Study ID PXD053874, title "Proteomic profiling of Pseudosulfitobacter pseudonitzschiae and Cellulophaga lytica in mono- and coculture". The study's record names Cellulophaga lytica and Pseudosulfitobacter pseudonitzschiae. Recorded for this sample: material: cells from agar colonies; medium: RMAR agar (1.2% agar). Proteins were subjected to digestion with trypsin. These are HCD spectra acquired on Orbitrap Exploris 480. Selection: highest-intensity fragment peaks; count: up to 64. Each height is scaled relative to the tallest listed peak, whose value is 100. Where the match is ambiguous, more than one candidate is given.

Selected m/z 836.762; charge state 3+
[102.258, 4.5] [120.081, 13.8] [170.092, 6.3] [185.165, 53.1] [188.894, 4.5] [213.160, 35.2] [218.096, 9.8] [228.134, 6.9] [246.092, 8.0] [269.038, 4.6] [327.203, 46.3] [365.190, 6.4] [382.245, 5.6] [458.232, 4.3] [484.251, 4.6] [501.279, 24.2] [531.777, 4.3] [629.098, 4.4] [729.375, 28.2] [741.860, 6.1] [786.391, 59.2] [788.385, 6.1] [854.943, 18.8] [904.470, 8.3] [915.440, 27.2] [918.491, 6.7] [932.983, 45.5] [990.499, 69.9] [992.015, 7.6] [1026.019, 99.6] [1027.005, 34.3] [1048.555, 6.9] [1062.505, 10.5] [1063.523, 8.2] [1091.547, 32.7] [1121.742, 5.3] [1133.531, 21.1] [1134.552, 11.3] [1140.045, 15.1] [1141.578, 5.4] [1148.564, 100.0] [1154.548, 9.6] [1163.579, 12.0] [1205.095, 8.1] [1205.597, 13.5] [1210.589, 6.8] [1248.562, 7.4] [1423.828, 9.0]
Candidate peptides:
1) VLNMADGVLLLVDAFEGPMPQTR + a sodium ion in place of a proton (+21.982 Da) (site open), 0.90
Source protein: Large ribosomal subunit assembly factor BipA (bipA, F0RG99)
Protein positions: 87-109
Peaks accounted for: {"501.279": "y4", "729.375": "y6 +PM", "365.190": "y6²⁺", "786.391": "y7 +G", "915.440": "y8 +E", "1062.505": "y9 +F", "1133.531": "y10 +A", "741.860": "y13²⁺ +LVD[+21.9819]", "854.943": "y15²⁺ +LL", "904.470": "y16²⁺ +V", "932.983": "y17²⁺ +G", "990.499": "y18²⁺ +D", "1026.019": "y19²⁺ +A", "1091.547": "y20²⁺ +M", "1148.564": "y21²⁺ +N", "1205.095": "y22²⁺ +L", "213.160": "b2 +VL", "327.203": "b3 +N", "484.251": "y4-NH3", "1140.045": "y21-NH3²⁺", "185.165": "a2", "218.096": "int. NM-CO", "228.134": "int. LN", "246.092": "int. NM", "120.081": "immonium F", "1205.597": "y22²⁺ M+1"}